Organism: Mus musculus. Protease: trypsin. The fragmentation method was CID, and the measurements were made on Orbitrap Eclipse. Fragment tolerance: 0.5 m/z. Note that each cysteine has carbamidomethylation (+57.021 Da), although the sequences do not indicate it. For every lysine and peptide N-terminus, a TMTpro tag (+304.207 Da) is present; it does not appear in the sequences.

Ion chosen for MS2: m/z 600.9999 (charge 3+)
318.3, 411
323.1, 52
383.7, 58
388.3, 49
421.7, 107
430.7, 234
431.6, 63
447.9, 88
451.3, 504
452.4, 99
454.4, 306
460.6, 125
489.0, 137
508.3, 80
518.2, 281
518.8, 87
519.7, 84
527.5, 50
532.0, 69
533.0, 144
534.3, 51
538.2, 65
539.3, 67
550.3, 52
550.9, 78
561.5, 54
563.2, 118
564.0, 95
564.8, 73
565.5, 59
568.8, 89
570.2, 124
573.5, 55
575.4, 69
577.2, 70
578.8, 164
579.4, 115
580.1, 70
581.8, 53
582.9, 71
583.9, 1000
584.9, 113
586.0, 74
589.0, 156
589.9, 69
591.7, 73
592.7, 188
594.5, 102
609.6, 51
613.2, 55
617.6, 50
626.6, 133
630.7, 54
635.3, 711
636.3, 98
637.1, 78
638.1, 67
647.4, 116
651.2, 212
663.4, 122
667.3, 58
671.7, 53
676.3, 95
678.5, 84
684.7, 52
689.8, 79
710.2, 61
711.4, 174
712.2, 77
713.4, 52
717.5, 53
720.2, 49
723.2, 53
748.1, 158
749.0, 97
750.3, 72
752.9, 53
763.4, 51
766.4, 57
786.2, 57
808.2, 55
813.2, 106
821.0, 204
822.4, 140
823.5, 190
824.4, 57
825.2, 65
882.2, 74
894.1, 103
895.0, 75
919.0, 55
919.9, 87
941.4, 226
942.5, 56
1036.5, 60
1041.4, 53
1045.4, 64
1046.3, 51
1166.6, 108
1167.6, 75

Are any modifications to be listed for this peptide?
Yes. The peptide carries the following: oxidation on M1.

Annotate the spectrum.
318.3 = y3^2; 447.9 = y5^2; 451.3 = y1; 452.4 = y1 13C; 454.4 = b5^2; 518.2 = b6^2; 538.2 = y2; 583.9 = b7^2; 635.3 = y3; 636.3 = y3 13C; 676.3 = b3-NH3 or b9^2; 766.4 = y4; 1166.6 = b7; 1167.6 = b7 13C

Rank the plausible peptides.
- M(ox)LQDVQMPSK - 0.99

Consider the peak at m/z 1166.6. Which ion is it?
What appears at m/z 1166.6 is b7, namely the first 7 residues (MLQDVQM), charge 1+.

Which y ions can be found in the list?
y1, y2, y3, y4 and y5.

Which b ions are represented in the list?
b5, b6 and b7.